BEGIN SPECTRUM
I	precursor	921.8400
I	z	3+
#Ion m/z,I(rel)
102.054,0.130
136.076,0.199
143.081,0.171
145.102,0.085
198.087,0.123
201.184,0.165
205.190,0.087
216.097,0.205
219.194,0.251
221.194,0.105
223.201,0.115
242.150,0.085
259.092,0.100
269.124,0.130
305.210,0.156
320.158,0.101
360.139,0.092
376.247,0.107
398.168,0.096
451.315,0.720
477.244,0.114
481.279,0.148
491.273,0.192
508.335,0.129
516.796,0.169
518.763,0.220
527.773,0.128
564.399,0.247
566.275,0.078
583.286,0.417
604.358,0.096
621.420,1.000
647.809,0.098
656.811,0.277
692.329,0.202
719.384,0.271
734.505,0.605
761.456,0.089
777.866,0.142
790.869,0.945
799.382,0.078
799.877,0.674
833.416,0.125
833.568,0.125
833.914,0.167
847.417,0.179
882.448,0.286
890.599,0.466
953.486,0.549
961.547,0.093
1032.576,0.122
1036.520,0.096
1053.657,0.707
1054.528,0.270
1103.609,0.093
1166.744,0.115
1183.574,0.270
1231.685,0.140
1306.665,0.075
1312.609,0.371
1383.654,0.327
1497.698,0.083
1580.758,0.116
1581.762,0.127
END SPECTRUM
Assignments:
immonium E: 102.054
immonium Y: 136.076
internal-NT-H2O: 198.087
internal-NT: 216.097
whole tag: 305.210
internal-YGV: 320.158
b1: 376.247
y1: 451.315
b2: 491.273
y2: 564.399
b3: 604.358
y3: 621.420
b4: 719.384
y4: 734.505
y5: 833.568
b5: 882.448
y6: 890.599
b6: 953.486
b7-H2O: 1036.520
y7: 1053.657
b7: 1054.528
y8: 1166.744
Rank 1: [iTRAQ8plex]-ADIDYATQEANTIYGVLGIK[iTRAQ8plex] [98%]
Mods: an iTRAQ 8-plex tag on the N-terminus and an iTRAQ 8-plex tag on K20
Monoisotopic mass: 2762.4952 Da
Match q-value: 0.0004
Source protein: Small ribosomal subunit protein uS3c (rps3, A0T0I5)
Precursor neutral mass: 2762.498 Da
Residues the ladder does not order: Q8-T12

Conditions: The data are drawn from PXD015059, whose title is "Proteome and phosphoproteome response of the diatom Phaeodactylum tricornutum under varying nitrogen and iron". Species: Phaeodactylum tricornutum. Recorded for this sample: material: cells. Digestion enzyme: trypsin. Acquisition was done on LTQ Orbitrap Velos.